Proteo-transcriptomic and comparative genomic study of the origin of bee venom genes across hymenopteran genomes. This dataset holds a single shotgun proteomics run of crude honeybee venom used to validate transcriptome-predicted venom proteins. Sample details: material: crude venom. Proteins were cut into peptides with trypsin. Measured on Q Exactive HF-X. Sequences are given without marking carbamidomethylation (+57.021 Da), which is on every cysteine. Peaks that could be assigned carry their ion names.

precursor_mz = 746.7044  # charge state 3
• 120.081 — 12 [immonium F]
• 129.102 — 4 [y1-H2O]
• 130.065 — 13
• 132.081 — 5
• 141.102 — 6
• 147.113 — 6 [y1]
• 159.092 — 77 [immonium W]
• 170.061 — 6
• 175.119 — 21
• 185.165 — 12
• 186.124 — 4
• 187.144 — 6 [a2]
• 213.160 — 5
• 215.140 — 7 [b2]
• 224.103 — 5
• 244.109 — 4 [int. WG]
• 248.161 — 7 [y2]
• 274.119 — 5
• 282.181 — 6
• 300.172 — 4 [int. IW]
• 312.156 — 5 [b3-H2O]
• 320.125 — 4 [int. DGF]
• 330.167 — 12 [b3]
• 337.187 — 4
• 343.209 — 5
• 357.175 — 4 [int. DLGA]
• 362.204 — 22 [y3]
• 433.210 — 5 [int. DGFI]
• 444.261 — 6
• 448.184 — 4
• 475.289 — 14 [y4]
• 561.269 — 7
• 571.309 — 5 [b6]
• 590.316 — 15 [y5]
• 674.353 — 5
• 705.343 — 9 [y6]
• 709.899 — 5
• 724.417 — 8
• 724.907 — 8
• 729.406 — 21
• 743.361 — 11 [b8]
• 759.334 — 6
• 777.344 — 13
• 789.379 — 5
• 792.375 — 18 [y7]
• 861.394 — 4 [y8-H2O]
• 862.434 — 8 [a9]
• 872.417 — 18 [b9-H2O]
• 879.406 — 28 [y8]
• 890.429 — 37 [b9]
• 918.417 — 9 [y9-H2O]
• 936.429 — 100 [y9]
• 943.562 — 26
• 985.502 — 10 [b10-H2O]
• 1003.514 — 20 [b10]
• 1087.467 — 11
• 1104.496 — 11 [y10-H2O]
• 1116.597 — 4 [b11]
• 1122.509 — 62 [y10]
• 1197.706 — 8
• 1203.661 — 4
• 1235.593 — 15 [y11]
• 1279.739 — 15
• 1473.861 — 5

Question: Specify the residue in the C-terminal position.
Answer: Lysine, written K.

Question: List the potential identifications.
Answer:
* ITDLGADGFIIWGSSDDINTK 99%

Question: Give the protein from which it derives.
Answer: Hyaluronidase (Q08169), residues 322 to 342; number of other genes with the same peptide: 1.